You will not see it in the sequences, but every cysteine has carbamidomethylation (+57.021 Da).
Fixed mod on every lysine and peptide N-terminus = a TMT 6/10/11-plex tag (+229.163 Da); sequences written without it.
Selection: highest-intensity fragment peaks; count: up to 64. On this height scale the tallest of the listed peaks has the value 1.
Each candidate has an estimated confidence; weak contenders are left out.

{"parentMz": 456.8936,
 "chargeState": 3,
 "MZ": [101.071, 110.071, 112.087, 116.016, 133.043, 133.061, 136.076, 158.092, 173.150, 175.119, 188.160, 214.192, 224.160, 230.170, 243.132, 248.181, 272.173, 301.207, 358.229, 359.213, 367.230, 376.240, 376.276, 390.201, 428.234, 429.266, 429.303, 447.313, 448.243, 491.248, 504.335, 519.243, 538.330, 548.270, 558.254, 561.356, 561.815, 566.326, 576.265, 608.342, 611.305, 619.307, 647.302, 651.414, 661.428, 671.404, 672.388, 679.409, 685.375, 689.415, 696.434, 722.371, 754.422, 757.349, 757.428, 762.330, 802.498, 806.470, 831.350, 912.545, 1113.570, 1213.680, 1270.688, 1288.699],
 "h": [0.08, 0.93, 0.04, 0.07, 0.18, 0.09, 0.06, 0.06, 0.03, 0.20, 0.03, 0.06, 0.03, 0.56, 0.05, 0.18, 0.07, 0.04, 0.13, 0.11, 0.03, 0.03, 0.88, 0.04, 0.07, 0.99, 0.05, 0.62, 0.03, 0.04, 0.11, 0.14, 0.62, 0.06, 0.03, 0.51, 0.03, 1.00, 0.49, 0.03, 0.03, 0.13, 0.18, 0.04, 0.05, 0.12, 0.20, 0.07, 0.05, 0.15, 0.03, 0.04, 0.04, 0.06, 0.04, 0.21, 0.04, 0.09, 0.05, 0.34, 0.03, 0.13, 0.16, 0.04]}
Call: ECGADCAK 0.99
Modified residues: only the fixed ones
Elemental formula: C49[13C]8H95N13[15N]2O19S2
Calculated mass: 1367.6579 Da
Protein match: N-acetylneuraminate-9-phosphate synthase (NANS, Q9NR45)
Protein's organism: Homo sapiens
Neutral mass: 1367.659 Da
Fragment ions:
ion	m/z
y1	376.276
y2	447.313
y2++	224.160
y4	722.371
b1	359.213
b2	519.243
b3	576.265
b4	647.302
b5	762.330
y2-H2O	429.303
b3-H2O	558.254
a2	491.248
a3	548.270
a4	619.307
immonium C(cam)	133.043
tag ion	230.170

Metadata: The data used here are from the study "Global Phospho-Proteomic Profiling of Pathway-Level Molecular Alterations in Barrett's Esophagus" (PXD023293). Species: Homo sapiens. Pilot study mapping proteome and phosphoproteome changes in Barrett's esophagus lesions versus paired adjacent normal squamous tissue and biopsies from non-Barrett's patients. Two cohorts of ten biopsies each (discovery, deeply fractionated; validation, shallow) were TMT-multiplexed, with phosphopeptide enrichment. The digest was prepared with trypsin. Analysis was carried out on Q Exactive HF-X. Where isotope peaks gave a fragment's charge, it was converted to its singly charged m/z.